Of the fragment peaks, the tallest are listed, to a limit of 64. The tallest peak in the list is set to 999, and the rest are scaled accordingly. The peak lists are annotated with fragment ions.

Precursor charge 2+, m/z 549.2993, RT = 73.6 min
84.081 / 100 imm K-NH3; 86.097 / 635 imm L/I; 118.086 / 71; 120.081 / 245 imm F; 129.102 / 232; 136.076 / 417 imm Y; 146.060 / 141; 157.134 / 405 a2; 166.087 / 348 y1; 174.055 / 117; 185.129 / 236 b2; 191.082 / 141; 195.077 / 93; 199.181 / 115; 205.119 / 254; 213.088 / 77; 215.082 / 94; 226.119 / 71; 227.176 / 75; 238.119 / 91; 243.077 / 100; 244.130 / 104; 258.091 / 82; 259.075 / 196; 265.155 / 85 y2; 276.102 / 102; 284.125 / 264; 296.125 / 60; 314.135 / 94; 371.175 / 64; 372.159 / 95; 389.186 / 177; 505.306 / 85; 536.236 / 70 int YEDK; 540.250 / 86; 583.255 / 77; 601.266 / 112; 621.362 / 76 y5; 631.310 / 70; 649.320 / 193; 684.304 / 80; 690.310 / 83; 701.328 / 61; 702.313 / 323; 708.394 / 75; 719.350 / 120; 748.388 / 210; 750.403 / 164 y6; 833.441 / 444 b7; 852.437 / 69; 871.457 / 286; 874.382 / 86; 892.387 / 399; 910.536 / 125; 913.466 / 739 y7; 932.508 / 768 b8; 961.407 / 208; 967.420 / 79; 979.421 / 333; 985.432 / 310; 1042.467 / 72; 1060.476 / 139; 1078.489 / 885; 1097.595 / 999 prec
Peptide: ALYEDKIVF (secure)
Modified residues: none
Theoretical neutral mass: 1096.5805 Da
Backbone bonds with an ion: 5 of 8
From protein: Zinc transporter ZIP10 (SLC39A10, Q9ULF5)
Protein's organism: Homo sapiens
Order not fixed by the main ion series: A1-L2, D5-I7

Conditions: Organism(s): Homo sapiens. There was no protease digestion in this experiment. For these measurements the instrument was Orbitrap Fusion.